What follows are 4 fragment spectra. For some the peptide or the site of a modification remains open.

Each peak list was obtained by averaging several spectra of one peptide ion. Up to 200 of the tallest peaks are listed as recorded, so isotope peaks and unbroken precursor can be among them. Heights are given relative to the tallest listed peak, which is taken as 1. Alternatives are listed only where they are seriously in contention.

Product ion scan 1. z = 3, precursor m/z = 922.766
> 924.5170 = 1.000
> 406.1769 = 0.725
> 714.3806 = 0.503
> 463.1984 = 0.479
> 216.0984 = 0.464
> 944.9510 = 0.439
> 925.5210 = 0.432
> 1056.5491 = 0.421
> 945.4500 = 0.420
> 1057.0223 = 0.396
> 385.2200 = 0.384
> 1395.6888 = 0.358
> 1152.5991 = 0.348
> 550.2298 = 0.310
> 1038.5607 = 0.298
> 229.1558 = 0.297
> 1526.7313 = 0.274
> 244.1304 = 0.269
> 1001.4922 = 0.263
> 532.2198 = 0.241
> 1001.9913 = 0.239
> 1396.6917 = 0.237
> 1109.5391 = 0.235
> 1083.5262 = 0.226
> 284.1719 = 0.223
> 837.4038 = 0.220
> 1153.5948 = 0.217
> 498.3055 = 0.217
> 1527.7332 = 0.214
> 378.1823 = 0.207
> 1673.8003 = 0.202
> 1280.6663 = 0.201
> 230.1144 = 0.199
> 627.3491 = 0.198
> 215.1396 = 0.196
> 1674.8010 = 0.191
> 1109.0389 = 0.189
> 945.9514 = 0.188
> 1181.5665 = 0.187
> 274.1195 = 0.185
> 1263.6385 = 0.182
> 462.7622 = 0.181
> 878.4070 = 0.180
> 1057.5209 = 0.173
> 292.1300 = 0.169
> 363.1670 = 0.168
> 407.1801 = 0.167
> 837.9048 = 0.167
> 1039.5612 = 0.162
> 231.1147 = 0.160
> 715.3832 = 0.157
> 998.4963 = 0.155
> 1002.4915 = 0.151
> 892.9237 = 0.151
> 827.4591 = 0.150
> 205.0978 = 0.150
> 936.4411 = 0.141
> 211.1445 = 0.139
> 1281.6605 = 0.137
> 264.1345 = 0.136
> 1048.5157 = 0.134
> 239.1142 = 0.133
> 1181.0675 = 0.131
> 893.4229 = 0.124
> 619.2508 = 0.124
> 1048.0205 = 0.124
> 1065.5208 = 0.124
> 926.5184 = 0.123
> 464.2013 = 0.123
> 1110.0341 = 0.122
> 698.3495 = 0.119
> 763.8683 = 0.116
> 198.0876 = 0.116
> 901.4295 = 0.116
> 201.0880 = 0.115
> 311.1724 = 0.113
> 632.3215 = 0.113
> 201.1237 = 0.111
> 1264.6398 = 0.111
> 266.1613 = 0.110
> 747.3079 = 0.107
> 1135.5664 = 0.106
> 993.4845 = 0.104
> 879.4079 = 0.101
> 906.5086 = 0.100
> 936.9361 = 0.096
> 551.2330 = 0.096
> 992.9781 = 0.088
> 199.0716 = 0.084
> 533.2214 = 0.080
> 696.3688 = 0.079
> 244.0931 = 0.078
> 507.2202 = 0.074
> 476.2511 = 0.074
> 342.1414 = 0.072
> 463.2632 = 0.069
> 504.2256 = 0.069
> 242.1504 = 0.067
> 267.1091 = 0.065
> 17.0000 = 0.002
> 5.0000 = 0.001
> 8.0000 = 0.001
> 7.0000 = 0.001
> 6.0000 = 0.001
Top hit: E[-18.0106]FFGSSQLSQFMDQNNPLSEITHK [secure]
Theoretical neutral mass: 2765.2755 Da
Share of listed intensity explained: 84%
Backbone bonds with an ion: 20 of 23
Protein: DNA-directed RNA polymerase subunit beta (rpoB, P0A8V2)
Ions assigned: 284.17: y2, 385.22: y3, 498.31: y4, 627.35: y5, 714.38: y6, 827.46: y7, 924.52: y8, 462.76: y8^2, 1038.56: y9, 1152.60: y10, 1280.67: y11, 1395.69: y12, 698.35: y12^2, 1526.73: y13, 763.87: y13^2, 1673.80: y14, 837.40: y14^2, 901.43: y15^2, 944.95: y16^2, 1001.49: y17^2, 1065.52: y18^2, 1109.04: y19^2, 1181.07: y21^2, 406.18: b3, 463.20: b4, 550.23: b5, 878.41: b8, 266.16: y2-18, 696.37: y6-18, 906.51: y8-18, 1263.64: y11-17, 632.32: y11-17^2, 892.92: y15-17^2, 936.44: y16-17^2, 992.98: y17-17^2, 532.22: b5-18, 619.25: b6-18, 747.31: b7-18, 231.11: a2, 378.18: a3, 198.09: int SQ-18, 201.12: int LS, 205.10: int FG, 211.14: int PL, 215.14: int IT, 216.10: int SQ, 239.11: int TH, 242.15: int QL, 244.09: int DQ, 274.12: int FGS-18, 292.13: int FGS, 363.17: int SQF, 407.18: int QFM, 476.25: int LSQF, 463.26: y8^2 13C, 464.20: b4 13C, 533.22: b5-18 13C, 551.23: b5 13C, 715.38: y6 13C, 837.90: y14^2 13C, 879.41: b8 13C, 893.42: y15-17^2 13C, 925.52: y8 13C, 926.52: y8 13C2, 936.94: y16-17^2 13C, 945.45: y16^2 13C, 945.95: y16^2 13C2, 993.48: y17-17^2 13C, 1001.99: y17^2 13C, 1002.49: y17^2 13C2, 1039.56: y9 13C, 1109.54: y19^2 13C, 1110.03: y19^2 13C2, 1153.59: y10 13C, 1181.57: y21^2 13C, 1264.64: y11-17 13C, 1281.66: y11 13C, 1396.69: y12 13C, 1527.73: y13 13C, 1674.80: y14 13C

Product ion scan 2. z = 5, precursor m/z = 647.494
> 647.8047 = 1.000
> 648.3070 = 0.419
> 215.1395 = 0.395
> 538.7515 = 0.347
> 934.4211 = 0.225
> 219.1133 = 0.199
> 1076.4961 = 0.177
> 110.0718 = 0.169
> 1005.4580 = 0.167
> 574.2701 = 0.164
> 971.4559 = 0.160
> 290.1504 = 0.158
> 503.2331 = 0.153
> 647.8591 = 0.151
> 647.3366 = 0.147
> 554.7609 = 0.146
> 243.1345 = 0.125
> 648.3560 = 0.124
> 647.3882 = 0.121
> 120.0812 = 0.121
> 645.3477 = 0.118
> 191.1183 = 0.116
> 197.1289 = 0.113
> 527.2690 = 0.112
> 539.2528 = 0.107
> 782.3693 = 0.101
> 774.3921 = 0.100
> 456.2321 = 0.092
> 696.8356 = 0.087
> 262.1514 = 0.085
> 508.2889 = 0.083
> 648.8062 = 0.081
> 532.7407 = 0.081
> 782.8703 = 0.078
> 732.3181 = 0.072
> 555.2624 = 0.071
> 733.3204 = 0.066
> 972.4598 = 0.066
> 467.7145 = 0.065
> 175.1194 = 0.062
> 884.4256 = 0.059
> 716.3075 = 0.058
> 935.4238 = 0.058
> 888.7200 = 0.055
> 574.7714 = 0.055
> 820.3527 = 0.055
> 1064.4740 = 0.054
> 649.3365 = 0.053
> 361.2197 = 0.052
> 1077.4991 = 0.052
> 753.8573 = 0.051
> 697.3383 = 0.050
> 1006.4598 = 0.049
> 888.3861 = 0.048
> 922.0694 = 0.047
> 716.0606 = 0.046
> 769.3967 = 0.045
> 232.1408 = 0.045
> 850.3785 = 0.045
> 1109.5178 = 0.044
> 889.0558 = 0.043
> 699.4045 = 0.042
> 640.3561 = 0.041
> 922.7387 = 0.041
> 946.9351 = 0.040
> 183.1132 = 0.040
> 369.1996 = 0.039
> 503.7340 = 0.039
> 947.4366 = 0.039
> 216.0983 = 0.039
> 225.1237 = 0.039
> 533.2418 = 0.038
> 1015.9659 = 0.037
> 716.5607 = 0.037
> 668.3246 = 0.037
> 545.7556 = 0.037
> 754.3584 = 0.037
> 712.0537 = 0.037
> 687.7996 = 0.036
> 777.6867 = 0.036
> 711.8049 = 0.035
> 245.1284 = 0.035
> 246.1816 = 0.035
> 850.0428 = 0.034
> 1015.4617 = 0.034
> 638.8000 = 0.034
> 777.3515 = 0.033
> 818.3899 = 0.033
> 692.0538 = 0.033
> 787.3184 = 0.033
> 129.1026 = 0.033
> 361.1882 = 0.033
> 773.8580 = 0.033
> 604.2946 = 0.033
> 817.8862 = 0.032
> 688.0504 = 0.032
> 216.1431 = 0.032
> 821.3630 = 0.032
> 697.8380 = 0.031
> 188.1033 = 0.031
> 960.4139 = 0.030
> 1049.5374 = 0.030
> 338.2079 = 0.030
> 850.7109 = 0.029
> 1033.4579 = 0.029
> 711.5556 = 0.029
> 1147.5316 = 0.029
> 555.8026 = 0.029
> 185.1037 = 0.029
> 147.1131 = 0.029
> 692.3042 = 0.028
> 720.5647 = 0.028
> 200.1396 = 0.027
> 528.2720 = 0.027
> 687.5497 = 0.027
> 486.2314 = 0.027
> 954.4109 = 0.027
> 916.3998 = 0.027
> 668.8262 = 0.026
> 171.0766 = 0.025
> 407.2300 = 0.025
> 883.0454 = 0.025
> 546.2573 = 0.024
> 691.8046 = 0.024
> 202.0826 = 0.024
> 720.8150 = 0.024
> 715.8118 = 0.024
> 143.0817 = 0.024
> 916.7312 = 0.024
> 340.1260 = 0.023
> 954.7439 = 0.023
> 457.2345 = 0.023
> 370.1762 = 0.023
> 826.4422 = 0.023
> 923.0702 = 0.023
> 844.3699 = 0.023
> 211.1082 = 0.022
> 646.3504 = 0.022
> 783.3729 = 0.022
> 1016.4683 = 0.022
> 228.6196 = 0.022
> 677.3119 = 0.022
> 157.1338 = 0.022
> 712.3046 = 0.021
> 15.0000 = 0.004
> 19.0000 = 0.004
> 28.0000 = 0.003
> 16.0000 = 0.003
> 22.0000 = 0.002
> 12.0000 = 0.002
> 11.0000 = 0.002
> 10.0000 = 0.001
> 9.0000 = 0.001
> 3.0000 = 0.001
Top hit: EILNTDSMHYHGSNAGNGGAVHSDEIASHGR [secure]
Theoretical neutral mass: 3232.4340 Da
Share of listed intensity explained: 32%
Backbone bonds with an ion: 23 of 30
Ions assigned: 175.12: y1, 232.14: y2, 369.20: y3, 185.10: y3^2, 456.23: y4, 228.62: y4^2, 527.27: y5, 640.36: y6, 769.40: y7, 884.43: y8, 971.46: y9, 486.23: y9^2, 554.76: y10^2, 370.18: y10^3, 604.29: y11^2, 668.32: y13^2, 696.84: y14^2, 753.86: y15^2, 782.37: y16^2, 817.89: y17^2, 946.94: y20^2, 1015.46: y21^2, 677.31: y21^3, 777.35: y23^3, 850.04: y25^3, 888.39: y26^3, 922.07: y27^3, 243.13: b2, 545.76: y10-18^2, 773.86: y16-17^2, 225.12: b2-18, 338.21: b3-18, 215.14: a2, 340.13: int HSD, 110.07: imm H, 216.14: a2 13C, 457.23: y4 13C, 528.27: y5 13C, 546.26: y10-18^2 13C, 555.26: y10^2 13C, 668.83: y13^2 13C, 697.34: y14^2 13C, 697.84: y14^2 13C2, 754.36: y15^2 13C, 777.69: y23^3 13C, 782.87: y16^2 13C, 783.37: y16^2 13C2, 818.39: y17^2 13C, 850.38: y25^3 13C, 850.71: y25^3 13C2, 888.72: y26^3 13C, 889.06: y26^3 13C2, 947.44: y20^2 13C, 972.46: y9 13C, 1015.97: y21^2 13C, 1016.47: y21^2 13C2

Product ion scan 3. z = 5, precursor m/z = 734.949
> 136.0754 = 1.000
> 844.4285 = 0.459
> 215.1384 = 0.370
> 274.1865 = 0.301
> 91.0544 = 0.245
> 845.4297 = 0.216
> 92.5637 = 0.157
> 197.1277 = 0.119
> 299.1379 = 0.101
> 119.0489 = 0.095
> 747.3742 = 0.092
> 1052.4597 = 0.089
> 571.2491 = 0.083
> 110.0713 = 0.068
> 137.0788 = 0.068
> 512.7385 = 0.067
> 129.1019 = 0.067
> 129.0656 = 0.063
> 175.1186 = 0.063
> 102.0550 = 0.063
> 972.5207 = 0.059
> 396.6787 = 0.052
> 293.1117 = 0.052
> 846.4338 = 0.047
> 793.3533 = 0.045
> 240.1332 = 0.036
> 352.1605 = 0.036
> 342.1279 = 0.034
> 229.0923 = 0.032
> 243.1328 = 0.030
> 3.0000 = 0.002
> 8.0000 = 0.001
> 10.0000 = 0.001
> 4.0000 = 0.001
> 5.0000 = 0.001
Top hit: EIPDEVHVDPYLCTYYYEINNQKPPFNDVR [uncertain]
Ions assigned: 175.12: y1, 274.19: y2, 747.37: y6, 844.43: y7, 972.52: y8, 243.13: b2, 102.06: a1, 215.14: a2, 229.09: int NN, 293.11: int YE, 342.13: int PDE, 352.16: int HVD, 571.25: int PPFND, 110.07: imm H, 136.08: imm Y, 137.08: imm Y 13C, 845.43: y7 13C, 846.43: y7 13C2

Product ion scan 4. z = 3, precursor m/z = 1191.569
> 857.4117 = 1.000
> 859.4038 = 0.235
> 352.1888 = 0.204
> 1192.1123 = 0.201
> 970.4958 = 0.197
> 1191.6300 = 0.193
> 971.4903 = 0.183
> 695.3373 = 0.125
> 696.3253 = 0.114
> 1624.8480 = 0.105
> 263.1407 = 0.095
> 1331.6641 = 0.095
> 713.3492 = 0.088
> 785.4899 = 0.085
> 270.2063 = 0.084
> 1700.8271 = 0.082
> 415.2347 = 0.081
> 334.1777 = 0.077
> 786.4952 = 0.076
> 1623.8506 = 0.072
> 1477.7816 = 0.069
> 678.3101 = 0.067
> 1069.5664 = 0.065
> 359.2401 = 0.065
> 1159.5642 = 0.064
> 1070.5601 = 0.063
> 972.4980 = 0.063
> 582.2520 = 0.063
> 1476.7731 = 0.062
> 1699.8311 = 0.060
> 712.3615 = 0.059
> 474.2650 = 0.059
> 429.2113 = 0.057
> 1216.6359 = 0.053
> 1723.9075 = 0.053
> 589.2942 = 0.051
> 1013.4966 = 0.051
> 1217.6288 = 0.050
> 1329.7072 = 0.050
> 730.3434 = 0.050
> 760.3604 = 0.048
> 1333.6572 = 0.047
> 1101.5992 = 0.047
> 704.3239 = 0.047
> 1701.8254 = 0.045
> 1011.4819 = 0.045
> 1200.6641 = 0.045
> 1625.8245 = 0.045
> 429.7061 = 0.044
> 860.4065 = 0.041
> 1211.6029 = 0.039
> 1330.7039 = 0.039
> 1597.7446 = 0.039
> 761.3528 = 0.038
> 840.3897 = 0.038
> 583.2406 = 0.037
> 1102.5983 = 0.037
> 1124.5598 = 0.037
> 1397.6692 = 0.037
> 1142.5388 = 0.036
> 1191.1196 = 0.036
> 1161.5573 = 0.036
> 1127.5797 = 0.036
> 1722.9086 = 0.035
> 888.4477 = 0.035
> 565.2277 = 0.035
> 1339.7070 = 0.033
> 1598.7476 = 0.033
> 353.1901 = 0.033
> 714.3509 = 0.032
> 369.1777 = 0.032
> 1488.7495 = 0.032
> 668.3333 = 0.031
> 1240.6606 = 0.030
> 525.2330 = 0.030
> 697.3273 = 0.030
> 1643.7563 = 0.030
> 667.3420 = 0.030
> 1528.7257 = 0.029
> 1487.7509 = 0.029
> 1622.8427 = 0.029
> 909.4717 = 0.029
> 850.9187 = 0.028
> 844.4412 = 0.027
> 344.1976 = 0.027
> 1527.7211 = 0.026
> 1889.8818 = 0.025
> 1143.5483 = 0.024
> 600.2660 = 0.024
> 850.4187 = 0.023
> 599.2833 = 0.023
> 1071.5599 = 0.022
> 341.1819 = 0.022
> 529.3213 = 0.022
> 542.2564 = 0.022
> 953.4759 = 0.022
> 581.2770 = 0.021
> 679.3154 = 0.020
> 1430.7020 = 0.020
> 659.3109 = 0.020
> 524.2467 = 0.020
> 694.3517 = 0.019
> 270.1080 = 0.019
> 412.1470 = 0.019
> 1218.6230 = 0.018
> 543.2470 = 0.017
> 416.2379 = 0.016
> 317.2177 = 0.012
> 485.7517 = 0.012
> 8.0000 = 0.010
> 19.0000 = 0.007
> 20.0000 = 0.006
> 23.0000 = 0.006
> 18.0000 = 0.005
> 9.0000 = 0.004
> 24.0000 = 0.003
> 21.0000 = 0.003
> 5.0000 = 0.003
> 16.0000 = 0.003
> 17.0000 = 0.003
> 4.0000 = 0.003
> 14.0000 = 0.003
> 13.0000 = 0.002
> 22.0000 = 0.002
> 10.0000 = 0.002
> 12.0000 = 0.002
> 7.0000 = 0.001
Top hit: EAN[+0.9840]N[+0.9840]LGIPVFAIVDTN[+0.9840]SDPDGVDFVIPGNDDAIR [uncertain]; else EAN[+0.9840]NLGIPVFAIVDTN[+0.9840]SDPDGVDFVIPGN[+0.9840]DDAIR [outside chance]; else EANN[+0.9840]LGIPVFAIVDTN[+0.9840]SDPDGVDFVIPGN[+0.9840]DDAIR [outside chance]
Protein: Small ribosomal subunit protein uS2 (rpsB, P0A7V0)
Ions assigned for the first candidate: 359.24: y3, 474.27: y4, 589.29: y5, 760.36: y7, 857.41: y8, 429.21: y8^2, 970.50: y9, 485.75: y9^2, 1069.57: y10, 1216.64: y11, 1331.66: y12, 1487.75: y14, 1699.83: y16, 850.42: y16^2, 840.39: y8-17, 953.48: y9-17, 583.24: b6-18, 696.33: b7-18, 270.11: int PDG, 344.20: int PVF, 369.18: int PDGV, 415.23: int PVFA, 416.24: int PVFA 13C, 429.71: y8^2 13C, 697.33: b7-18 13C, 761.35: y7 13C, 850.92: y16^2 13C, 971.49: y9 13C, 972.50: y9 13C2, 1070.56: y10 13C, 1071.56: y10 13C2, 1217.63: y11 13C, 1218.62: y11 13C2, 1488.75: y14 13C, 1700.83: y16 13C, 1701.83: y16 13C2

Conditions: Species of origin: Escherichia coli. The experiment used HCD for fragmentation.